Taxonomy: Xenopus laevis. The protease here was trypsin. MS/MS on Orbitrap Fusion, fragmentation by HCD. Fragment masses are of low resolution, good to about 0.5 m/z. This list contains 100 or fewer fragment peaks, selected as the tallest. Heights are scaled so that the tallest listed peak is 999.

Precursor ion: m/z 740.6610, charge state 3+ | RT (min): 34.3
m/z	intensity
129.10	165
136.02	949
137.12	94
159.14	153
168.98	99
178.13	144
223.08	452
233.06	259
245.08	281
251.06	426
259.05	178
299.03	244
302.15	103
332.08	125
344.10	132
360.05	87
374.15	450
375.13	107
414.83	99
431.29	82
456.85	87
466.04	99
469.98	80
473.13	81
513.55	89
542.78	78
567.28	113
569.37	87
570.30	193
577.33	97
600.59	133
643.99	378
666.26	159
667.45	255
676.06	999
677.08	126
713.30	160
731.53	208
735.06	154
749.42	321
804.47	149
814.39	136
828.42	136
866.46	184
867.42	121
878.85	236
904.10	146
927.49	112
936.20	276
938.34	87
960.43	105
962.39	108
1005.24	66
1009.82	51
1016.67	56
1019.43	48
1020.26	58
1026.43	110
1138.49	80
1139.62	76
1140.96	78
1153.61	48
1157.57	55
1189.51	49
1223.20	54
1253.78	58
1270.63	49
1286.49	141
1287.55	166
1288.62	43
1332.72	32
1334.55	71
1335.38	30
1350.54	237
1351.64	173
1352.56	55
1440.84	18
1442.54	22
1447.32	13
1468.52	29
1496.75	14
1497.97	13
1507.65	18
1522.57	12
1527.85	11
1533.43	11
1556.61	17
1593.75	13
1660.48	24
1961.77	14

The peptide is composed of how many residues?
Residue count: 19.

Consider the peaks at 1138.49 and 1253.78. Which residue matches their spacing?
The step is 115.29; aspartate (D) has residue mass 115.03 and matches it.

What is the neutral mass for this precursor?
Take the m/z, subtract 1.00728, multiply what remains by 3, and you get 2218.961 Da.

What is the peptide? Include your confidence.
YSVDEEFPDLSAHNNHM[+15.9949]AK [almost certain, 99%]

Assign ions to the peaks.
  129.10 y1-H2O+
  136.02 imm(Y)
  223.08 a2+
  233.06 b2-H2O+ or b4++
  251.06 b2+
  332.08 b3-H2O+
  469.98 y8++
  513.55 y9++
  676.06 y12++
  713.30 y6-NH3+
  735.06 p-H2O+++
  749.42 y13++
  878.85 y15++
  936.20 y16++
  938.34 y8+
  1138.49 y10+
  1253.78 y11+
  1332.72 y12-H2O+
  1350.54 y12+
  1351.64 y12+ isotope

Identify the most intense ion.
The signal at m/z 676.06 is annotated y12++: the last 12 residues (PDLSAHNNHMAK), charge 2+.

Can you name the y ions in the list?
y8, y9, y10, y11, y12, y13, y15 and y16.